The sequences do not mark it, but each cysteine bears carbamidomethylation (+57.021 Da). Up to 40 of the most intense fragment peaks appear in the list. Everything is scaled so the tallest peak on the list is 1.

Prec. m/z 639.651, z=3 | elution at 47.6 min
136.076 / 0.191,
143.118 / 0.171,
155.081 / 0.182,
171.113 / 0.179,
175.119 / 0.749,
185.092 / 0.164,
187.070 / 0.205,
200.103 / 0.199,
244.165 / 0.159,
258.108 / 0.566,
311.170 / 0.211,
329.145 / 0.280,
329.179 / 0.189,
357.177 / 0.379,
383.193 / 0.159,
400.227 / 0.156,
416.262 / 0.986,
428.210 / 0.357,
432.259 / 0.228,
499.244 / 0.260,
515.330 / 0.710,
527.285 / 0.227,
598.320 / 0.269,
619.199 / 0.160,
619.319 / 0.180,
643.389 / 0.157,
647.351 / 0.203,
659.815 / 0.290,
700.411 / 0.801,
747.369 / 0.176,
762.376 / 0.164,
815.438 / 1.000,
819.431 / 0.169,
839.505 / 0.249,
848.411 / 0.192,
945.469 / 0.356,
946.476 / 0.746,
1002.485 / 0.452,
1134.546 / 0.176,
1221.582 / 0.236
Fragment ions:
175.119	y1
258.108	b3
1002.485	y9
357.177	b4
945.469	y8
187.070	b2
848.411	y7
329.179	a4
747.369	y6
Candidate peptides:
#1 ADAVVMTGGLGPTQDDLTR: high, 90%
Formula: C79H133N23O30S
Intensity explained: 25%
From protein: CinA-like protein (FRAAL5732, Q0RDV2)
Probably co-isolated: AGAEVVAPSGMMDGQVGAIR, 3+, precursor 639.32. Ions: b3 200.103, b4 329.145, y4 416.262, y5 515.330, b6 527.285, b7 598.320, y6 643.389, y7 700.411, y8 815.438, y9 946.476, y11 1134.546

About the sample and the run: The material is from Frankia alni ACN14a. Recorded for this sample: strain: ACN14a. Digested with trypsin. Source instrument: Q Exactive.